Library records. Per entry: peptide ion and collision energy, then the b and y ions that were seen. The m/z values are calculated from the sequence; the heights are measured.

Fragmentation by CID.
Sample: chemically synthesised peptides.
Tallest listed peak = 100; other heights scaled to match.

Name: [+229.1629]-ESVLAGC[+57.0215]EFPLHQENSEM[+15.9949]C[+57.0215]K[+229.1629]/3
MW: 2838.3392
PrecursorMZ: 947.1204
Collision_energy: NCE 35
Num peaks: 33
359.213 6 b(1)
376.276 12 y(1)
446.245 12 b(2)
536.306 12 y(2)
545.313 24 b(3)
658.397 35 b(4)
683.342 12 y(3)
704.313 41 y(9)++
729.434 35 b(5)
785.400 53 b(12)++
786.456 24 b(6)
809.382 59 y(11)++
812.384 6 y(4)
849.430 71 b(13)++
882.916 35 y(12)++
899.416 18 y(5)
913.951 59 b(14)++
970.972 18 b(15)++
1013.459 24 y(6)
1014.488 18 b(16)++
1055.963 18 y(15)++
1075.529 82 b(8)
1079.010 47 b(17)++
1091.482 12 y(16)++
1142.502 35 y(7)
1148.024 12 y(17)++
1152.527 12 b(18)++
1222.598 100 b(9)
1232.543 6 b(19)++
1270.561 35 y(8)
1407.619 12 y(9)
1432.734 53 b(11)
1617.756 6 y(11)

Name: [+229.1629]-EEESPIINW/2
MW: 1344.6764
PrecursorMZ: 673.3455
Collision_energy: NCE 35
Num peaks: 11
205.097 4 y(1)
319.140 44 y(2)
432.224 18 y(3)
488.255 1 b(2)
617.298 6 b(3)
642.361 23 y(5)
704.330 22 b(4)
729.393 3 y(6)
914.467 61 b(6)
1027.551 100 b(7)
1141.594 21 b(8)

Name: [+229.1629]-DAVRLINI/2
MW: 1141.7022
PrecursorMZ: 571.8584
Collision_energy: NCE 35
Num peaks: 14
246.145 1 y(2)
336.206 3 b(4)++
345.197 6 b(1)
392.748 2 b(5)++
399.763 2 y(7)++
416.234 3 b(2)
449.290 9 b(6)++
472.313 2 y(4)
506.311 36 b(7)++
515.303 100 b(3)
628.414 1 y(5)
727.482 1 y(6)
798.520 8 y(7)
897.572 1 b(6)

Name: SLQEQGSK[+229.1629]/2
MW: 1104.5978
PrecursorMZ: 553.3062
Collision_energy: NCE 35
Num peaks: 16
201.123 7 b(2)
324.698 2 y(4)++
329.182 12 b(3)
376.276 46 y(1)
389.219 2 y(5)++
453.248 48 y(6)++
458.225 30 b(4)
463.308 27 y(2)
509.790 5 y(7)++
520.329 100 y(3)
586.283 38 b(5)
643.305 14 b(6)
648.388 34 y(4)
730.337 19 b(7)
777.430 34 y(5)
905.489 3 y(6)

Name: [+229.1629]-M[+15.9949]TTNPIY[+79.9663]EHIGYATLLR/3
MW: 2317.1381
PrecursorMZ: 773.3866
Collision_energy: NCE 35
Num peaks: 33
288.203 1 y(2)
377.206 3 b(1)
401.287 2 y(3)
453.774 7 y(8)++
478.253 2 b(2)
502.335 7 y(4)
522.303 14 y(9)++
573.372 13 y(5)
579.301 4 b(3)
586.825 5 y(10)++
693.344 61 b(4)
706.810 58 b(9)++
708.340 22 y(11)++
736.435 12 y(6)
763.352 19 b(10)++
764.882 14 y(12)++
791.862 9 b(11)++
793.457 100 y(7)
813.408 21 y(13)++
870.429 5 y(14)++
873.394 7 b(12)++
903.481 8 b(6)
906.541 31 y(8)
908.913 11 b(13)++
920.953 3 y(15)++
971.477 3 y(16)++
1015.978 1 b(15)++
1043.600 11 y(9)
1072.521 6 b(16)++
1146.510 4 b(7)
1172.642 8 y(10)
1275.553 12 b(8)
1415.672 4 y(11)

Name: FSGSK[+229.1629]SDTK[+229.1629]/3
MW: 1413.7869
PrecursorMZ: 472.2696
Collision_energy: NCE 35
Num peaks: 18
235.108 29 b(2)
239.165 1 y(2)++
292.129 3 b(3)
296.679 1 y(3)++
340.195 3 y(4)++
368.713 55 b(5)++
376.276 42 y(1)
379.161 8 b(4)
412.229 14 b(6)++
477.323 100 y(2)
518.824 32 y(5)++
520.267 10 b(8)++
562.340 29 y(6)++
590.851 96 y(7)++
592.350 41 y(3)
634.367 31 y(8)++
679.382 69 y(4)
736.419 3 b(5)

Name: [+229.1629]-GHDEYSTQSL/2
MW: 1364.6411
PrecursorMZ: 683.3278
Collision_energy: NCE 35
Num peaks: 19
219.134 1 y(2)
347.193 4 y(3)
416.195 13 b(5)++
424.251 3 b(2)
448.240 3 y(4)
459.711 16 b(6)++
510.235 7 b(7)++
535.272 4 y(5)
539.278 9 b(3)
540.236 2 y(9)++
574.265 89 b(8)++
617.781 100 b(9)++
668.320 13 b(4)
698.336 3 y(6)
827.378 2 y(7)
831.383 26 b(5)
918.415 17 b(6)
1019.463 19 b(7)
1147.522 5 b(8)